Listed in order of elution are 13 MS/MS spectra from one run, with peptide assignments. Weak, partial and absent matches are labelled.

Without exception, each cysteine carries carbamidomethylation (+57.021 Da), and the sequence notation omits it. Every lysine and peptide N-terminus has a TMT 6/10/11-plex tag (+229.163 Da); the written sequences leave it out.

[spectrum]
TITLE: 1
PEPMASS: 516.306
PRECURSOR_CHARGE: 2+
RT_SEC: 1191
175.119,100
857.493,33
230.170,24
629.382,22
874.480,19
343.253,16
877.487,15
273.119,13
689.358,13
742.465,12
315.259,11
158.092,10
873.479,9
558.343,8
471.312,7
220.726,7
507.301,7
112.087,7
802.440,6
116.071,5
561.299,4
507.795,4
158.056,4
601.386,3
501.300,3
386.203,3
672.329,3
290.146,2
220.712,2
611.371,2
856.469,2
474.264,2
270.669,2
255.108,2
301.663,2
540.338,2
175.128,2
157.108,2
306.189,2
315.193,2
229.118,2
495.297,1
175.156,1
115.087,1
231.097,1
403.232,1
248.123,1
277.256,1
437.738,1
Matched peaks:
175.119,y1 +R
290.146,y2 +D
403.232,y3 +I
474.264,y4 +A
561.299,y5 +S
689.358,y6 +Q
343.253,b1 +I
471.312,b2 +Q
558.343,b3 +S
629.382,b4 +A
742.465,b5 +I
857.493,b6 +D
157.108,y1-H2O
158.092,y1-NH3
273.119,y2-NH3
386.203,y3-NH3
672.329,y6-NH3
540.338,b3-H2O
611.371,b4-H2O
315.259,a1
601.386,a4
507.301,p-H2O++
507.795,p-NH3++
229.118,internal ID
112.087,immonium R-NH3
230.170,cleaved tag
Potential peptides:
  IQSAIDR (99%)
From protein: RNA polymerase-binding transcription factor DksA (dksA, A0ABX6NFQ3)

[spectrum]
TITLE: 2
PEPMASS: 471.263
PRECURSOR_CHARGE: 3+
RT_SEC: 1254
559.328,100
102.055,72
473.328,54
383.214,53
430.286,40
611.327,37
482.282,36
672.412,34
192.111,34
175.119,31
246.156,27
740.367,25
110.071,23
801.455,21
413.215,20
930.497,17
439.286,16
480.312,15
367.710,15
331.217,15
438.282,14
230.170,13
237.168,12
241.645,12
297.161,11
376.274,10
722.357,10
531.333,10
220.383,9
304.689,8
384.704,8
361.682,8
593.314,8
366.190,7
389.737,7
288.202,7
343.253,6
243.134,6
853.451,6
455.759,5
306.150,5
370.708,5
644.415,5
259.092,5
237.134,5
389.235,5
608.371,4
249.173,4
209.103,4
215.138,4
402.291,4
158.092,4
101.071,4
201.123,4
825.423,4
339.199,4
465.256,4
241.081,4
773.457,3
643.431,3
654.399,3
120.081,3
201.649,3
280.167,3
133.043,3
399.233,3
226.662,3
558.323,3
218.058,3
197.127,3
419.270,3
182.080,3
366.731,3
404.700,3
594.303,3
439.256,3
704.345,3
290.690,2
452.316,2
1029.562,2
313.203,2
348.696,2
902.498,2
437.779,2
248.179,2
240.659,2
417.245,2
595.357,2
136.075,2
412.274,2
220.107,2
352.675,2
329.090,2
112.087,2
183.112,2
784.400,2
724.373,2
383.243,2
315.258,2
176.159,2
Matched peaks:
175.119,y1 +R
246.156,y2 +A
383.214,y3 +H
192.111,y3++
482.282,y4 +V
241.645,y4++
611.327,y5 +E
740.367,y6 +E
853.451,y7 +L
331.217,b1 +T
430.286,b2 +V
559.328,b3 +E
672.412,b4 +L
801.455,b5 +E
930.497,b6 +E
1029.562,b7 +V
158.092,y1-NH3
366.190,y3-NH3
593.314,y5-H2O
594.303,y5-NH3
297.161,y5-H2O++
722.357,y6-H2O
361.682,y6-H2O++
412.274,b2-H2O
654.399,b4-H2O
402.291,a2
531.333,a3
644.415,a4
773.457,a5
902.498,a6
465.256,p-H2O+++
209.103,internal HA
215.138,internal EL-CO
237.134,internal VH
241.081,internal EE-H2O
243.134,internal EL
259.092,internal EE
102.055,immonium E
110.071,immonium H
112.087,immonium R-NH3
230.170,cleaved tag
Potential peptides:
  TVELEEVHAR (99%)

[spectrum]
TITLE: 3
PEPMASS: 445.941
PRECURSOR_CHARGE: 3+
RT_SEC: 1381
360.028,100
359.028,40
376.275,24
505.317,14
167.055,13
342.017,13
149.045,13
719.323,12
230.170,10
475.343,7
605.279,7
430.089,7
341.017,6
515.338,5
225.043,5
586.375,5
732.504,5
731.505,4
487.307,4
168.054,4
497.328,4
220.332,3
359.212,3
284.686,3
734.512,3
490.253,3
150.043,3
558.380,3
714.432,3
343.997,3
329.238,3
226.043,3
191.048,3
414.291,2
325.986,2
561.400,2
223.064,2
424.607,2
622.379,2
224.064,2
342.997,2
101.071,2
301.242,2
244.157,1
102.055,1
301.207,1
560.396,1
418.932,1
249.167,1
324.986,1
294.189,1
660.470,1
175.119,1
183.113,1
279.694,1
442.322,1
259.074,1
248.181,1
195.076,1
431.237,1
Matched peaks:
376.275,y1 +K
475.343,y2 +V
622.379,y3 +M(ox)
301.207,b1 +A
414.291,b2 +I
515.338,b3 +T
586.375,b4 +A
714.432,b5 +Q
497.328,b3-H2O
558.380,a4
424.607,p-CH4SO+++
101.071,immonium Q
230.170,cleaved tag
Potential peptides:
  AITAQM(ox)VK (90%)
From protein: Elongation factor Ts (tsf, A0A6P1ZKE4)

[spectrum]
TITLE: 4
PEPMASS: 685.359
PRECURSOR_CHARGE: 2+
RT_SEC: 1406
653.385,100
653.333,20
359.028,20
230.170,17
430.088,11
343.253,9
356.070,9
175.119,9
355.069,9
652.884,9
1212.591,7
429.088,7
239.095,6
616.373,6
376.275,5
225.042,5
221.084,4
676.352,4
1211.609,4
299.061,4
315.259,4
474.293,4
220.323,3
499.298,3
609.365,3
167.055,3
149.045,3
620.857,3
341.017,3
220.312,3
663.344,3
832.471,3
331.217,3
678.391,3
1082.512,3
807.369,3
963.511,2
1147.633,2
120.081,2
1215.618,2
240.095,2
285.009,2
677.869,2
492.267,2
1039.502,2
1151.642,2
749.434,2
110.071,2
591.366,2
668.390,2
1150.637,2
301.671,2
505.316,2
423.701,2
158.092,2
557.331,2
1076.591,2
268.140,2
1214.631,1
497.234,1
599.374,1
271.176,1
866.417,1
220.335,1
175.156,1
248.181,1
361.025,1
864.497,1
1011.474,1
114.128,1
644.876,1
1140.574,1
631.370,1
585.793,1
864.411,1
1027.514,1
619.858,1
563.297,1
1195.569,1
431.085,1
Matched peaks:
175.119,y1 +R
1039.502,y9
331.217,b1 +T
864.411,b6
1011.474,b7 +F
1082.512,b8 +A
158.092,y1-NH3
271.176,y2-NH3
676.352,p-H2O++
120.081,immonium F
230.170,cleaved tag
Potential peptides:
  TTGCQSFALR (90%)
From protein: Cysteine rich repeat-containing protein (DQK91_09250, A0A6P1ZKI6)

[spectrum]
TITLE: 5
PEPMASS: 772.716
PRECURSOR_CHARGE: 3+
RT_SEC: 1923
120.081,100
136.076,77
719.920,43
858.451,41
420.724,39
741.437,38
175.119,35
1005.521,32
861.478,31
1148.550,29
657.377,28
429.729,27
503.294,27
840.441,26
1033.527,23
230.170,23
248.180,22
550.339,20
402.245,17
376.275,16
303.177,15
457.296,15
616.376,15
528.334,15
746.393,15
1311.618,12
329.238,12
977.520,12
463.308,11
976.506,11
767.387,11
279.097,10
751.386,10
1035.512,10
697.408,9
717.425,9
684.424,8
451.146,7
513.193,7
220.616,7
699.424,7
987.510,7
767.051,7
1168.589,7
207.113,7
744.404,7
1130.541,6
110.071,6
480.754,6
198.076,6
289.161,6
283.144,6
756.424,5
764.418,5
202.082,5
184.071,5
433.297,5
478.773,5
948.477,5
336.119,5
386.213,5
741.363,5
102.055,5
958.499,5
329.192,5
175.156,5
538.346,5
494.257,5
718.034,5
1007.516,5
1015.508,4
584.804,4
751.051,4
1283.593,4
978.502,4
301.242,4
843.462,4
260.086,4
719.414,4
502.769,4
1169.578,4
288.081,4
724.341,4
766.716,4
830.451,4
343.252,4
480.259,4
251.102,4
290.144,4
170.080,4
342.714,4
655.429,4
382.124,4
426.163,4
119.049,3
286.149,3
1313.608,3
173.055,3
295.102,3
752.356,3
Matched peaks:
175.119,y1 +R
303.177,y2 +Q
402.245,y3 +V
503.294,y4 +T
616.376,y5 +L
717.425,y6 +T
861.478,y8 +SG
976.506,y9 +D
1033.527,y10 +G
1148.550,y11 +D
1311.618,y12 +Y
329.238,b1 +V
457.296,b2 +Q
528.334,b3 +A
657.377,b4 +E
858.451,b6 +NS
1005.521,b7 +F
1168.589,b8 +Y
286.149,y2-NH3
843.462,y8-H2O
958.499,y9-H2O
1015.508,y10-H2O
1130.541,y11-H2O
840.441,b6-H2O
987.510,b7-H2O
301.242,a1
830.451,a6
977.520,a7
766.716,p-H2O+++
173.055,internal DG
184.071,internal NS-H2O
202.082,internal NS
251.102,internal YD-CO
260.086,internal GDS
279.097,internal YD
288.081,internal DGD
336.119,internal YDG
426.163,internal FYD
451.146,internal YDGD
102.055,immonium E
120.081,immonium F
136.076,immonium Y
230.170,cleaved tag
767.051,p-H2O+++ isotope
767.387,p-H2O+++ 2nd isotope
Potential peptides:
  VQAENSFYDGDSGTLTVQR (99%)
From protein: Uncharacterized protein (DQK91_09305, A0A6P1ZHN8)

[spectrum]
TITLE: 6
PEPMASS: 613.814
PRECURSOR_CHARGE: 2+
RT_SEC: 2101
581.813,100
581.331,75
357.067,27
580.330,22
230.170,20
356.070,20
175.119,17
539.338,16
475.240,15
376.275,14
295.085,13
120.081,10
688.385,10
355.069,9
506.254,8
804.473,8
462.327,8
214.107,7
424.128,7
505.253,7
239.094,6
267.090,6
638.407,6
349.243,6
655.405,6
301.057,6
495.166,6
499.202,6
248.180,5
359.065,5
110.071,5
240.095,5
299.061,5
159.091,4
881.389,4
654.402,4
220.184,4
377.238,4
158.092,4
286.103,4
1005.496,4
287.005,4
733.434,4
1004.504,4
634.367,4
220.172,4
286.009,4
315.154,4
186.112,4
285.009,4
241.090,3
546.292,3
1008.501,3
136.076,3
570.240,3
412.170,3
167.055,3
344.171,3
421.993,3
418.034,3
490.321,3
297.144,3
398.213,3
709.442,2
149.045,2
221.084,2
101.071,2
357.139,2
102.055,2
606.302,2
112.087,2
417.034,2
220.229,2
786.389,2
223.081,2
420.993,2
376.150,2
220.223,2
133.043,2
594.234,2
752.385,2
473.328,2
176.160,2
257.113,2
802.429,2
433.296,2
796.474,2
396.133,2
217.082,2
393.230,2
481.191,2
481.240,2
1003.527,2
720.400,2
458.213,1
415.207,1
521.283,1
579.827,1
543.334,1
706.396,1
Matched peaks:
175.119,y1 +R
475.240,y3 +NW
377.238,b1 +F
490.321,b2 +I
752.385,b4 +M(ox)D
158.092,y1-NH3
344.171,y2-NH3
458.213,y3-NH3
786.389,y6-CH4SO
688.385,b4-CH4SO
802.429,b5-CH4SO
349.243,a1
462.327,a2
581.813,p-CH4SO++
112.087,immonium R-NH3
120.081,immonium F
159.091,immonium W
230.170,cleaved tag
Potential peptides:
  FIM(ox)DNWR (90%)
From protein: RNA polymerase sigma factor (DQK91_07275, A0A6P1ZM13)

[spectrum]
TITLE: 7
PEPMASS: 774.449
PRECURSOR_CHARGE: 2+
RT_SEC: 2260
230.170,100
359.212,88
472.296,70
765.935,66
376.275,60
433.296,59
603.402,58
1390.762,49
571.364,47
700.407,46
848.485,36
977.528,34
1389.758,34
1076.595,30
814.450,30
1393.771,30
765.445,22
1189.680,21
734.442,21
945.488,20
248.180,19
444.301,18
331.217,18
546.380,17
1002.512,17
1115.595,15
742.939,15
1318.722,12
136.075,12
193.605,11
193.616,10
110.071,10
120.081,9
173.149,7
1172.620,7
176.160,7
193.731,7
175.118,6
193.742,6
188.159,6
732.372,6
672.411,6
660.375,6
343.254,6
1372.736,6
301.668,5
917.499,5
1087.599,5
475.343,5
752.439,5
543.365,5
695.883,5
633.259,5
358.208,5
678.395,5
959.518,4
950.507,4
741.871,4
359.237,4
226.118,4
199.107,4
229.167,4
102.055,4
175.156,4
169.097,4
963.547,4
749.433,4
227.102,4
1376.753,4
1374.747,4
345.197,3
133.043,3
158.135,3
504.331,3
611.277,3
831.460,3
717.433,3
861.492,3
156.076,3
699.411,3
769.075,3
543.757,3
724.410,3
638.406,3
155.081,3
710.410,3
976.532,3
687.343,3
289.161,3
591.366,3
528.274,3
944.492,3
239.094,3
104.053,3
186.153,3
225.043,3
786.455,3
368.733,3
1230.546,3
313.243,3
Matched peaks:
376.275,y1 +K
433.296,y2 +G
546.380,y3 +L
603.402,y4 +G
734.442,y5 +M
848.485,y6 +N
977.528,y7 +E
1076.595,y8 +V
1189.680,y9 +I
359.212,b1 +E
472.296,b2 +I
571.364,b3 +V
700.407,b4 +E
814.450,b5 +N
945.488,b6 +M
1002.512,b7 +G
1115.595,b8 +L
1172.620,b9 +G
831.460,y6-NH3
959.518,y7-H2O
331.217,a1
444.301,a2
543.365,a3
672.411,a4
786.455,a5
917.499,a6
1087.599,a8
765.445,p-H2O++
765.935,p-NH3++
102.055,immonium E
104.053,immonium M
230.170,cleaved tag
Potential peptides:
  EIVENMGLGK (99%)
From protein: NADH-quinone oxidoreductase subunit M (DQK91_03435, A0A6P1ZKV0)

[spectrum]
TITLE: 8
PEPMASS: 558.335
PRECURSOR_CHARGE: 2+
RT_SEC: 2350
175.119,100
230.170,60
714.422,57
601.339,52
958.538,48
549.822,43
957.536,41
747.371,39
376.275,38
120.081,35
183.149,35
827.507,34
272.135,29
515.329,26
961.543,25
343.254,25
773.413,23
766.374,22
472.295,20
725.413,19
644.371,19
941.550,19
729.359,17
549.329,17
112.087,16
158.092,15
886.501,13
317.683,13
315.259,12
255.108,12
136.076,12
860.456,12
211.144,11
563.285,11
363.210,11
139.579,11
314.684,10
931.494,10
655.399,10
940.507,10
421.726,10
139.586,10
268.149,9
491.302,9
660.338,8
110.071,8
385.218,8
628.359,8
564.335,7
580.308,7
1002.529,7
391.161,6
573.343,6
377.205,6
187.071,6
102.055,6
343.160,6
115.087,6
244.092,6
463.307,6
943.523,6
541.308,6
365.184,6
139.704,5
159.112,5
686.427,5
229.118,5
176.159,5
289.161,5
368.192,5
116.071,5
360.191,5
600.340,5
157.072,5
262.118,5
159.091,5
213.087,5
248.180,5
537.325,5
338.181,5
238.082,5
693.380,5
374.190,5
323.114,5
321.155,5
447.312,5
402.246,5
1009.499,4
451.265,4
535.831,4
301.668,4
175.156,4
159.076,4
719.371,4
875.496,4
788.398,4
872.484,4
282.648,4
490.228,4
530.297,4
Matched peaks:
175.119,y1 +R
289.161,y2 +N
402.246,y3 +L
515.329,y4 +L
644.371,y5 +E
773.413,y6 +E
343.254,b1 +L
472.295,b2 +E
601.339,b3 +E
714.422,b4 +L
827.507,b5 +L
941.550,b6 +N
158.092,y1-NH3
272.135,y2-NH3
385.218,y3-NH3
315.259,a1
573.343,a3
686.427,a4
549.329,p-H2O++
549.822,p-NH3++
102.055,immonium E
112.087,immonium R-NH3
230.170,cleaved tag
Potential peptides:
  LEELLNR (70%)
  IEELLNR (25%)
I/L variants: identical fragment masses.

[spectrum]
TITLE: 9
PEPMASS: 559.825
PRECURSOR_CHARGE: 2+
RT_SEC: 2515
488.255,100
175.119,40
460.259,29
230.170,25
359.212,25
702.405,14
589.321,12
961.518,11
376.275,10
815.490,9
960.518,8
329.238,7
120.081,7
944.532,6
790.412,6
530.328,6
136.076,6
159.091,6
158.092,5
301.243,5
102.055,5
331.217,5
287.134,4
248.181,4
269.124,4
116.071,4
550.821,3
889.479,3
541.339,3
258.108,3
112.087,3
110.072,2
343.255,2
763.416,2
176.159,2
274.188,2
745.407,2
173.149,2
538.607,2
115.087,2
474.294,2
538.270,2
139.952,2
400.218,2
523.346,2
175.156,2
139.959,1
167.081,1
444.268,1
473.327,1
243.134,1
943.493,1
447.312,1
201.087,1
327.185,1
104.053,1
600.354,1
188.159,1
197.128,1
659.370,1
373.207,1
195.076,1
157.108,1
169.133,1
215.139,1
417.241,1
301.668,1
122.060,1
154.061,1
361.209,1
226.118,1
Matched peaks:
175.119,y1 +R
417.241,y3 +LE
530.328,y4 +L
659.370,y5 +E
790.412,y6 +M
329.238,b1 +V
589.321,b3 +ME
702.405,b4 +L
815.490,b5 +L
944.532,b6 +E
157.108,y1-H2O
158.092,y1-NH3
287.134,y2-NH3
400.218,y3-NH3
301.243,a1
550.821,p-H2O++
102.055,immonium E
104.053,immonium M
112.087,immonium R-NH3
230.170,cleaved tag
Potential peptides:
  VMELLER (99%)

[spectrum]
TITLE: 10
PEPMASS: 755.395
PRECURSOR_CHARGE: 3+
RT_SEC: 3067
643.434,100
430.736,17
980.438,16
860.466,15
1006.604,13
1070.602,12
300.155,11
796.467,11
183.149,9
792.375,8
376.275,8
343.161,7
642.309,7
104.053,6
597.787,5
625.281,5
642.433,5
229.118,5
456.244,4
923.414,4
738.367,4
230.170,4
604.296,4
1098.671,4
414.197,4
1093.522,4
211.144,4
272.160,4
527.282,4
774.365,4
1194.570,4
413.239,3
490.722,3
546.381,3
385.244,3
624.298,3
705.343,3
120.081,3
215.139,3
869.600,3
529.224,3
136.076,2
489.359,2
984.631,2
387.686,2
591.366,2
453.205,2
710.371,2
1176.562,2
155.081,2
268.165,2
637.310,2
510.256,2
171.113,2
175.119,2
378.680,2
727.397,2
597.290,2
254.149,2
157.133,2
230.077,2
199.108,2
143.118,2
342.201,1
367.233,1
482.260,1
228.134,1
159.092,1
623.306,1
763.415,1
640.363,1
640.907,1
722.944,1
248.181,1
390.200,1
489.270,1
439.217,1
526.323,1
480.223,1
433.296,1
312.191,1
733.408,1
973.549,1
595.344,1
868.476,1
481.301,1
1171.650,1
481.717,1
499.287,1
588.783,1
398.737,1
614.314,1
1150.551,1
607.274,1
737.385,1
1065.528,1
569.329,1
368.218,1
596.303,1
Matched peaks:
175.119,y1 +R
480.223,y4 +M(ox)GT
763.415,y7 +GLI
860.466,y8 +P
430.736,y8++
973.549,y9 +L
1070.602,y10 +P
1171.650,y11 +T
390.200,b1 +C
489.270,b2 +V
604.296,b3 +D
705.343,b4 +T
792.375,b5 +S
923.414,b6 +M
980.438,b7 +G
1093.522,b8 +L
1194.570,b9 +T
796.467,y8-CH4SO
398.737,y8-CH4SO++
1006.604,y10-CH4SO
774.365,b5-H2O
1176.562,b9-H2O
1065.528,a8
254.149,internal GLT-H2O
268.165,internal LPG
272.160,internal GLT
312.191,internal LTP
104.053,immonium M
230.170,cleaved tag
Potential peptides:
  CVDTSMGLTPLPGLIM(ox)GTR (99%)
From protein: Acetate kinase (ackA, A0A6P1ZHA9)

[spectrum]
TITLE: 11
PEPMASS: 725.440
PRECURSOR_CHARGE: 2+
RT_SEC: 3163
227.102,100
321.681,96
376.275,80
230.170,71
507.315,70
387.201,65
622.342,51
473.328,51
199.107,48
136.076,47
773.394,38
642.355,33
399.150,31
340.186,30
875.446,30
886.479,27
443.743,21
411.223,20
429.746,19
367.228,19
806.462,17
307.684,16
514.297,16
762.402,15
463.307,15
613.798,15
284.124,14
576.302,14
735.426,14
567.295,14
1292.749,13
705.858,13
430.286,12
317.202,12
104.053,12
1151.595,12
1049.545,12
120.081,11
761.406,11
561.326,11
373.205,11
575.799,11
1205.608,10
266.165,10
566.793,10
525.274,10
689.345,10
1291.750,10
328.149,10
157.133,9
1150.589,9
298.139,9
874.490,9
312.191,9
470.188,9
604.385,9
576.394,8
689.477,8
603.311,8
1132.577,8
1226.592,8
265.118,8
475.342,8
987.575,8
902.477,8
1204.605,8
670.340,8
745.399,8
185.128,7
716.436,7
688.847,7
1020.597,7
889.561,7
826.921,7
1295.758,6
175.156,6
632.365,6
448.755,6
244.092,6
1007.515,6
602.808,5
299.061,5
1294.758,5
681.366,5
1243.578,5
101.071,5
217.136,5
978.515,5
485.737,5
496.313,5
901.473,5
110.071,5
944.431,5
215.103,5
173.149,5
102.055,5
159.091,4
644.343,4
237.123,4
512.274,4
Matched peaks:
376.275,y1 +K
463.307,y2 +S
576.394,y3 +L
689.477,y4 +L
889.561,y6 +AE
1020.597,y7 +M
317.202,b1 +S
430.286,b2 +L
561.326,b3 +M
632.365,b4 +A
761.406,b5 +E
874.490,b6 +L
987.575,b7 +L
716.436,p-H2O++
102.055,immonium E
104.053,immonium M
230.170,cleaved tag
Potential peptides:
  SLMAELLSK (90%)

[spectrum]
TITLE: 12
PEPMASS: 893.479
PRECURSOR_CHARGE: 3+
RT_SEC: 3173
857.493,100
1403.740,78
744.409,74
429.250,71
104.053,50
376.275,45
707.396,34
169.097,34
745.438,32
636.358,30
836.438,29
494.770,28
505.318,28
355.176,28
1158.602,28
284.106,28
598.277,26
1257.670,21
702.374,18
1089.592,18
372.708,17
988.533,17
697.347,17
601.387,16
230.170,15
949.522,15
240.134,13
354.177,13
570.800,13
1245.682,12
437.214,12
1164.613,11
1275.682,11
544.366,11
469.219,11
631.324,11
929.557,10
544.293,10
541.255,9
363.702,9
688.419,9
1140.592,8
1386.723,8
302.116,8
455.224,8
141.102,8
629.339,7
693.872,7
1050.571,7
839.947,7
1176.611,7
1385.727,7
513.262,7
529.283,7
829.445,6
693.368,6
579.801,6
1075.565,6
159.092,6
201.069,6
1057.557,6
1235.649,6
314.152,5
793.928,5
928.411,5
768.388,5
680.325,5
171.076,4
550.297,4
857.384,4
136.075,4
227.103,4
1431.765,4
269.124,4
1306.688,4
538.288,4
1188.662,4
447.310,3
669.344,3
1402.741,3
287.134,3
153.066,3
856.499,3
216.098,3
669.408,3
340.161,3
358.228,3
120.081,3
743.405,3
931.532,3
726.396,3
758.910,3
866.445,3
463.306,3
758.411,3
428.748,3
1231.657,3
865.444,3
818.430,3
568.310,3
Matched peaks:
376.275,y1 +K
505.318,y2 +E
636.358,y3 +M
707.396,y4 +A
836.438,y5 +E
949.522,y6 +L
1050.571,y7 +T
1164.613,y8 +N
1235.649,y9 +A
1306.688,y10 +A
1403.740,y11 +P
702.374,y11++
358.228,b1 +Q
544.293,b3 +AD
631.324,b4 +S
744.409,b5 +L
857.493,b6 +I
988.533,b7 +M
1075.565,b8 +S
1176.611,b9 +T
1275.682,b10 +V
818.430,y5-H2O
1385.727,y11-H2O
1386.723,y11-NH3
693.368,y11-H2O++
726.396,b5-H2O
1057.557,b8-H2O
1158.602,b9-H2O
1257.670,b10-H2O
141.102,internal PA-CO
169.097,internal PA
216.098,internal NT
240.134,internal PAA
269.124,internal ANT-H2O
287.134,internal ANT
354.177,internal PAAN
455.224,internal PAANT
568.310,internal PAANTL
104.053,immonium M
230.170,cleaved tag
693.872,y11-H2O++ isotope
Potential peptides:
  QADSLIMSTVPAANTLEAMEK (99%)

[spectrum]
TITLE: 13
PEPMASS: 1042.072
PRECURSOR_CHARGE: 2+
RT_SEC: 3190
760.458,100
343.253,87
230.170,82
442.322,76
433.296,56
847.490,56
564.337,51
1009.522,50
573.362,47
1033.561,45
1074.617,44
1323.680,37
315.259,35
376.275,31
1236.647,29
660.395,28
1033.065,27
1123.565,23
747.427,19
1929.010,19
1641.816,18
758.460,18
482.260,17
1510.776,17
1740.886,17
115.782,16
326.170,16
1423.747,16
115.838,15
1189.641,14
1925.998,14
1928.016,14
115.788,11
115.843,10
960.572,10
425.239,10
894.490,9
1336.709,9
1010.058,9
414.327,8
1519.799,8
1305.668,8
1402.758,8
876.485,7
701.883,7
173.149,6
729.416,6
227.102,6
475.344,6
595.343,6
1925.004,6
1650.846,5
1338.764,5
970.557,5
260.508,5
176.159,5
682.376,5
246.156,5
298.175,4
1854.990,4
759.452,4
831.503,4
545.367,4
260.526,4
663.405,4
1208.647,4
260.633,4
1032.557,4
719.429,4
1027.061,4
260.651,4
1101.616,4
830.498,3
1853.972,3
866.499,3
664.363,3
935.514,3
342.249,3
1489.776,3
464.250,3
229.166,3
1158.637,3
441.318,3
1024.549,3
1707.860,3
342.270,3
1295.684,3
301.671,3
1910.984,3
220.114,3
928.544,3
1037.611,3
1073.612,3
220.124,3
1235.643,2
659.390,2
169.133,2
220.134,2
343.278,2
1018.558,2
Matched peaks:
376.275,y1 +K
433.296,y2 +G
564.337,y3 +M
663.405,y4 +V
760.458,y5 +P
847.490,y6 +S
960.572,y7 +L
1074.617,y8 +N
1189.641,y9 +D
1336.709,y10 +F
1423.747,y11 +S
1510.776,y12 +S
1641.816,y13 +M
1740.886,y14 +V
343.253,b1 +I
442.322,b2 +V
573.362,b3 +M
660.395,b4 +S
747.427,b5 +S
894.490,b6 +F
1009.522,b7 +D
1123.565,b8 +N
1236.647,b9 +L
1323.680,b10 +S
1519.799,b12 +PV
1650.846,b13 +M
1707.860,b14 +G
729.416,b5-H2O
876.485,b6-H2O
1305.668,b10-H2O
315.259,a1
414.327,a2
545.367,a3
719.429,a5
866.499,a6
1208.647,a9
1295.684,a10
1033.065,p-H2O++
1033.561,p-NH3++
298.175,internal LSP
230.170,cleaved tag
Potential peptides:
  IVMSSFDNLSPVMGK (99%)
From protein: Uncharacterized protein (E8L03_10545, A0ABX6NGD6)

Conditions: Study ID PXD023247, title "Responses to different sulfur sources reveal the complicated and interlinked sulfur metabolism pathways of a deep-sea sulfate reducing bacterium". This sample is of Oceanidesulfovibrio marinus origin. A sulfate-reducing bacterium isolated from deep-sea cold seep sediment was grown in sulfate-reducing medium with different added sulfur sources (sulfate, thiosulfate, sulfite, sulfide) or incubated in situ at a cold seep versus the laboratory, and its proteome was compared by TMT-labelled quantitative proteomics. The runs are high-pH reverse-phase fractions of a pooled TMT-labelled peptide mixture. Conditions of this sample: run type: fraction series; strain: CS1; material: cells. Digest: trypsin. The instrument in this experiment was Q Exactive Plus; ions were fragmented by HCD.